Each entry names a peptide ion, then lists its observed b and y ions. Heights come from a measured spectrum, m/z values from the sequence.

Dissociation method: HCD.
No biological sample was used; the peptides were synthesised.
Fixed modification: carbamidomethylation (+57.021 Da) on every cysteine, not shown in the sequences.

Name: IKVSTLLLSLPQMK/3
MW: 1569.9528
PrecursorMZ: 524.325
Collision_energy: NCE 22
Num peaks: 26
147.113 3 y1
242.186 4 b2
252.136 5 y4^2
278.153 2 y2
308.678 4 y5^2
321.713 3 b6^2
352.194 4 y6^2
378.255 13 b7^2
408.736 20 y7^2
434.797 13 b8^2
465.278 4 y8^2
478.313 8 b9^2
503.265 96 y4
529.334 3 b5
534.855 2 b10^2
616.349 22 y5
642.419 32 b6
665.394 1 y12^2
703.381 100 y6
729.442 1 y13^2
755.503 66 b7
816.465 38 y7
868.587 9 b8
929.549 5 y8
955.619 11 b9
1068.703 1 b10

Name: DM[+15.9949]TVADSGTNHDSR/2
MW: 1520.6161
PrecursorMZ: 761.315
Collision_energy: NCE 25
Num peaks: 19
262.151 23 y2
263.070 12 b2
364.117 16 b3
377.178 8 y3
463.186 13 b4
514.237 6 y4
534.223 8 b5
579.760 9 y11^2
630.284 13 y12^2
649.250 7 b6
703.802 6 y13^2
729.327 100 y6
786.349 7 y7
873.381 28 y8
988.408 28 y9
1059.445 61 y10
1158.513 10 y11
1259.561 12 y12
1260.480 9 b12

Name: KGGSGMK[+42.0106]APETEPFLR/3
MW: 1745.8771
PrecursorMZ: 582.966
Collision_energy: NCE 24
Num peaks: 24
175.119 2 y1
266.666 8 y4^2
344.676 34 b7^2
380.195 17 b8^2
381.711 2 y6^2
428.721 4 b9^2
435.271 1 y3
493.242 5 b10^2
494.759 100 y8^2
518.239 5 b6
530.277 9 y9^2
532.324 36 y4
543.766 5 b11^2
608.287 3 b12^2
661.367 9 y5
688.345 25 b7
759.382 84 b8
762.414 36 y6
891.457 7 y7
985.477 5 b10
988.510 54 y8
1059.547 5 y9
1086.525 1 b11
1215.567 3 b12

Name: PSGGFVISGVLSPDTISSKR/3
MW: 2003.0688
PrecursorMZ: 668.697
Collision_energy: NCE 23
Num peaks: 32
175.119 4 y1
185.092 23 b2
242.114 4 b3
299.135 3 b4
346.208 10 y6^2
446.203 20 b5
452.248 75 y8^2
477.278 16 y4
495.764 45 y9^2
545.272 35 b6
552.306 27 y10^2
590.362 6 y5
630.351 14 y12^2
658.356 26 b7
673.867 39 y13^2
691.410 11 y6
730.409 53 y14^2
745.388 6 b8
779.944 41 y15^2
802.409 28 b9
806.437 3 y7
853.478 10 y16^2
881.989 9 y17^2
901.478 54 b10
903.489 100 y8
910.499 64 y18^2
954.015 59 y19^2
990.521 48 y9
1014.562 30 b11
1101.594 18 b12
1103.605 27 y10
1346.727 3 y13

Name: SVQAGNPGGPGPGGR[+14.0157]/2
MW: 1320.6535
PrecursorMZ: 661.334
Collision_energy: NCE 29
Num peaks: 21
187.108 9 b2
315.166 20 b3
383.204 14 y9^2
386.203 7 b4
400.230 3 y4
440.225 1 y10^2
443.225 4 b5
457.252 1 y5
504.254 1 y12^2
554.305 14 y6
557.268 7 b6
568.284 11 y13^2
611.326 10 y7
668.347 8 y8
711.342 1 b8
765.400 100 y9
768.363 2 b9
879.443 11 y10
936.465 25 y11
1007.502 21 y12
1135.560 4 y13

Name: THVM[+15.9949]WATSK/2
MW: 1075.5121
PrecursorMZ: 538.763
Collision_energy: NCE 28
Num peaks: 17
147.113 9 y1
234.145 19 y2
239.114 100 b2
335.193 14 y3
338.182 32 b3
406.230 6 y4
422.195 1 b7^2
485.218 8 b4
488.239 59 y8^2
592.309 14 y5
671.297 6 b5
739.344 30 y6
742.334 11 b6
838.413 84 y7
843.382 6 b7
930.414 3 b8
975.472 1 y8